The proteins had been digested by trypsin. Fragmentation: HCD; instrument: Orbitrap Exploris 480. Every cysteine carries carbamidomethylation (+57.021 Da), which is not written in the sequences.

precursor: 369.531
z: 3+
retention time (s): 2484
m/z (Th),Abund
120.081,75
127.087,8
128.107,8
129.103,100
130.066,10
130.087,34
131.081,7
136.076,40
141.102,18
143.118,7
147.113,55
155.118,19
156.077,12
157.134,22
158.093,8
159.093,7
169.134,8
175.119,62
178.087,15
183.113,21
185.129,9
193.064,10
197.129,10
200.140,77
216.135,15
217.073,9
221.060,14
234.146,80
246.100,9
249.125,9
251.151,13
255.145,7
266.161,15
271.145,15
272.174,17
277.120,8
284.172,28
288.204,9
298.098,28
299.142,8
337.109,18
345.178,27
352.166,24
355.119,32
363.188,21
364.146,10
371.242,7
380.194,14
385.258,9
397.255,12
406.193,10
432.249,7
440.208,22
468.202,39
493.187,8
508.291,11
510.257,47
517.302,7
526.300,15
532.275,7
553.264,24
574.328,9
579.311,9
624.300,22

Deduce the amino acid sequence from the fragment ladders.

Neutral precursor mass: 1105.571 Da, from m/z 369.531 at charge 3+.

y ions: C-terminus first, starting mass water plus a proton (19.018):
y1 147.113: +128.095 = K
y2 284.172: +137.059 = H
y3 397.255: +113.083 = L/I
y4 526.300: +129.045 = E
Spacing between the final y ion and MH+: 580.28 = residues left unassigned

Here is the b series, read from the N-terminus and starting from a proton (1.007):
b2 298.098: +297.091 = tentatively C(+57.02) + H, order unknown
b3 355.119: +57.021 = G
b4 468.202: +113.083 = L/I

From b 468.202, y 526.300 and the neutral mass: 113.08 = L/I

Together the steps give [gap 297.091]GLLELHK, with each open stretch written as its mass. I and L are not distinguished.

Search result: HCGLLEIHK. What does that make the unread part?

297.091 = HC(+57.02) (calculated 297.090)
Total: 1105.570 Da calculated, 1105.571 Da from the precursor.

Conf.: 99%
Explained peaks:
129.103 y1-H2O
147.113 y1
468.202 b4
130.087 y1-NH3
355.119 b3
284.172 y2
298.098 b2
440.208 a4
337.109 b3-H2O
266.161 y2-H2O
526.300 y4
380.194 internal EIH
397.255 y3
508.291 y4-H2O